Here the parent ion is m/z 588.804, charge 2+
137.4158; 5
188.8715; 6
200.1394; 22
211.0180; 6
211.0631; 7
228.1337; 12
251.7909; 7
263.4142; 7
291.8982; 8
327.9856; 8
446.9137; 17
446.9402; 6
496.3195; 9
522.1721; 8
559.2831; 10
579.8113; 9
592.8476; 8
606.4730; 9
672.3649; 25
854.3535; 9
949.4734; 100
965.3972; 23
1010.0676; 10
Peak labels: a_2 at 200.1394, b_2 at 228.1337, y_5 at 559.2831, y_6 at 672.3649, y_8 at 949.4734
Possible peptides:
#1 NINYITPEGR [very likely]
Modified residues: none
Molecular formula: C51H81N15O17
Observed mass: 1175.593 Da
Order not fixed by the main ion series: N1-I2, N3-Y4, T6-R10

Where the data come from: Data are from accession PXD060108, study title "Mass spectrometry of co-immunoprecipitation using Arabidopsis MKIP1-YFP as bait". Derived from Arabidopsis thaliana. Conditions of this sample: strain: Col-0; extract: anti-YFP co-immunoprecipitate. Enzymatic digestion was performed using trypsin. The instrument was Q Exactive. Fragments with a clear isotope pattern were recalculated as singly charged ions.